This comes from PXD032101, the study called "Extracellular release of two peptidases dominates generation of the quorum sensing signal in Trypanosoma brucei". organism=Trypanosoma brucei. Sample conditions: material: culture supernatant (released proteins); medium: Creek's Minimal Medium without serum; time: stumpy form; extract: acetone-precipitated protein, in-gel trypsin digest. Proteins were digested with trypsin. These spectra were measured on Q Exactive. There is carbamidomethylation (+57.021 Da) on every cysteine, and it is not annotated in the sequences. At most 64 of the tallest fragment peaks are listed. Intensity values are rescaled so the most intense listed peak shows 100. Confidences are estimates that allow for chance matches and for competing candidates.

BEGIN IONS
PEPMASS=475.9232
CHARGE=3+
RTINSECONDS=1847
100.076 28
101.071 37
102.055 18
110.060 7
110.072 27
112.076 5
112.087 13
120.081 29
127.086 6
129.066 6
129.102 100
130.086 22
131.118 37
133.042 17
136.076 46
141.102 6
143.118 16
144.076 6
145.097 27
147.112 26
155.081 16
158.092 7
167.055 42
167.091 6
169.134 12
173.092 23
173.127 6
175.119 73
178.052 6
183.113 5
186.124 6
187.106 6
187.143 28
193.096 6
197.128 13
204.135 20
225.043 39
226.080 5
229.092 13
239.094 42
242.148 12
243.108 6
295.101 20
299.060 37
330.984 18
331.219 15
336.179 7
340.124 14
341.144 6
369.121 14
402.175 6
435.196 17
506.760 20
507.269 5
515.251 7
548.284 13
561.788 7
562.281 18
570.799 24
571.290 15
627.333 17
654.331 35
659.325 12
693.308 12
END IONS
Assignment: ATLQNNLPNERR (0.99)
Elemental formula: C58H100N22O20; Theoretical neutral mass: 1424.7484 Da; Precursor error: -0.5 ppm; Share of listed intensity explained: 30%; Bond coverage: 6 of 11; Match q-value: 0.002; From protein: Glyceraldehyde-3-phosphate dehydrogenase, glycosomal (P22512); Protein positions: 314-325; Species: Trypanosoma brucei; Neutral mass: 1424.748 Da; Stretches of unproven order: A1-T2, N5-L7, P8-E10
What each peak is: 175.119 y1+ | 331.219 y2+ | 336.179 y5++ | 506.760 y8++ | 570.799 y9++ | 627.333 y10++ | 173.092 b2+ | 158.092 y1-NH3+ | 654.331 y5-NH3+ | 561.788 y9-H2O++ | 562.281 y9-NH3++ | 155.081 b2-H2O+ | 145.097 a2+ | 341.144 int. PNE | 101.071 imm Q | 102.055 imm E | 112.087 imm R-NH3